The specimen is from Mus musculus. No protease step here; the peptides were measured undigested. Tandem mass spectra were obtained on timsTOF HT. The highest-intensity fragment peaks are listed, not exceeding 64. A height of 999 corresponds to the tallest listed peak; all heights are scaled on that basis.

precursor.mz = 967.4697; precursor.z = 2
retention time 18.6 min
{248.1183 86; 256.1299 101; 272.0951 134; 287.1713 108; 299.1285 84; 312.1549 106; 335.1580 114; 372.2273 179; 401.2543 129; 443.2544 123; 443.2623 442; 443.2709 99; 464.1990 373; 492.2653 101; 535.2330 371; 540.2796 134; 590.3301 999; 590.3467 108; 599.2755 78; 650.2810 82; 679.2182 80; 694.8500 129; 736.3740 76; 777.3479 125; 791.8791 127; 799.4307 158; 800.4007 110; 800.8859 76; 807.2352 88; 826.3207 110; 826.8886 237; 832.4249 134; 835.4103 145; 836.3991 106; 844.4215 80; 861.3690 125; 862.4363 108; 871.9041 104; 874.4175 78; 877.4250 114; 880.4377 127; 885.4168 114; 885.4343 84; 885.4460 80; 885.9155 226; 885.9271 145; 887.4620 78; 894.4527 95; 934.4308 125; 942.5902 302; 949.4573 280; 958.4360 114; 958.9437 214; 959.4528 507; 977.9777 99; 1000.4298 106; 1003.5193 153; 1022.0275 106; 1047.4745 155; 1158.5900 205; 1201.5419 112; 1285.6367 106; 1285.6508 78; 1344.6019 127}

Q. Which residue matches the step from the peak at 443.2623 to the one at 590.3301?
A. Between the peaks lies a gap of 147.0678, matching phenylalanine (F), for which the residue mass is 147.0684.

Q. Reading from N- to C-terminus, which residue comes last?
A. The residue is glutamine (Q).

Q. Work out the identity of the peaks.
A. [(256.1299, "b3-NH3"), (335.1580, "y3"), (372.2273, "b4"), (443.2623, "b5"), (464.1990, "y4"), (535.2330, "y5"), (590.3301, "b6"), (777.3479, "y7"), (791.8791, "b16-NH3²⁺"), (800.4007, "b16²⁺"), (835.4103, "b17-NH3²⁺"), (885.4343, "b18-H2O²⁺"), (885.9155, "b18-NH3²⁺"), (887.4620, "b9"), (958.9437, "parent-NH3²⁺"), (1047.4745, "y10"), (1285.6508, "b13"), (1344.6019, "y13")]

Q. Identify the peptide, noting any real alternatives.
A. KGSVAFPAENGVQNAESTQ
ID confidence: 0.99
Other possibilities: none in contention

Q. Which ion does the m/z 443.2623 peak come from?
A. The peak at m/z 443.2623 is assigned to b5, which represents the first 5 residues (KGSVA), charge 1+.

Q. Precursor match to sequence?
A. Calc. m/z 967.4661, error +3.7 ppm.